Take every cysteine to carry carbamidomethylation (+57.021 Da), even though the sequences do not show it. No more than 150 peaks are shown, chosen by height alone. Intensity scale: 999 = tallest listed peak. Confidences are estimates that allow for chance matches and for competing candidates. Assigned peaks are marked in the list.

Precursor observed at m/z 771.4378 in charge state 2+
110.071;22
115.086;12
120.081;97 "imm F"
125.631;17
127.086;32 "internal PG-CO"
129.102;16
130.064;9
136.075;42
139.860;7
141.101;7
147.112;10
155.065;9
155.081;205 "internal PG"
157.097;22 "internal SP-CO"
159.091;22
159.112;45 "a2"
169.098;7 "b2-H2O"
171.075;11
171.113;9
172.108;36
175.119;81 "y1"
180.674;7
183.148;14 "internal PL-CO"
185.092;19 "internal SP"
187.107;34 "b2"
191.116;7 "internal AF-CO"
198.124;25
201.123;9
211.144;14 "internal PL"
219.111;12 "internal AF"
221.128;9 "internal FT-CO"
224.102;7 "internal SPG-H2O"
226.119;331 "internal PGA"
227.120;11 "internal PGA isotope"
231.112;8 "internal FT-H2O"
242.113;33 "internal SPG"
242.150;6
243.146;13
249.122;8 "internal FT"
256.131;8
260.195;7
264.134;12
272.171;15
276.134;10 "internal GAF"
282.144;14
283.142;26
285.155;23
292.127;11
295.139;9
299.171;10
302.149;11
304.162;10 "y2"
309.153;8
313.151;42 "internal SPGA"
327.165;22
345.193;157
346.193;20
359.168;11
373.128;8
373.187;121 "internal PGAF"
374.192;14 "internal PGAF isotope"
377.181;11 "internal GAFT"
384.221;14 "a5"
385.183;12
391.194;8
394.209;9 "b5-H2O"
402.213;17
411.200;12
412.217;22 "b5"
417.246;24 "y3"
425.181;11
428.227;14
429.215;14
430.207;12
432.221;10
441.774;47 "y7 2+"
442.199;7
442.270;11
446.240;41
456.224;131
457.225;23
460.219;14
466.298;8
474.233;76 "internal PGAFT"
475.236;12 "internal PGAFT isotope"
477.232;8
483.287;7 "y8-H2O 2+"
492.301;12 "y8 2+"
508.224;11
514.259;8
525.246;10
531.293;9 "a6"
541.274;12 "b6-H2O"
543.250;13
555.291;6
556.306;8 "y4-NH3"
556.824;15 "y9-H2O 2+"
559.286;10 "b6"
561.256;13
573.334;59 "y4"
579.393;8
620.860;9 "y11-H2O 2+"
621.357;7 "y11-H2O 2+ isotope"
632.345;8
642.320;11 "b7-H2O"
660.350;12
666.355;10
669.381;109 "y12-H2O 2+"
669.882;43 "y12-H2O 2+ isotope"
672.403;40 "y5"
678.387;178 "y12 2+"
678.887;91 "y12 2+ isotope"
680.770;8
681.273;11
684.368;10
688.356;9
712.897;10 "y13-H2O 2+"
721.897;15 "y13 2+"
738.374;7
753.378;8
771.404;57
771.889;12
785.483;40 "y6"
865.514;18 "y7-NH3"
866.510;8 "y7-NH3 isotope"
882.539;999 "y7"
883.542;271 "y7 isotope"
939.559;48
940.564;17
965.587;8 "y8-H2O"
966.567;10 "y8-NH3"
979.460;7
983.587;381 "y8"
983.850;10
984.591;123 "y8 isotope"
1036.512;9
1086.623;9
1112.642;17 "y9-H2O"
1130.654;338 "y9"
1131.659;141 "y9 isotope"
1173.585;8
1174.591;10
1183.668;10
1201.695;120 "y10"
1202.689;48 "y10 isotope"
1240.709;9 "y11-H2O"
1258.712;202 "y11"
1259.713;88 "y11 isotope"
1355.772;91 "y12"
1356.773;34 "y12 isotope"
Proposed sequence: VSPGAFTPLVK(fo)LER (good, 90%)
Modifications: formylation on K11 | Molecular formula: C71H116N18O20 | Precursor error: -0.2 ppm | Share of listed intensity explained: 79% | Cleavages seen: 13 of 13 | Protein: Decorin (DCN, P07585) | Location: 120-133 | Species: Homo sapiens

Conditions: The material is from Homo sapiens. The digesting enzyme was trypsin. Setup: Q Exactive HF, HCD.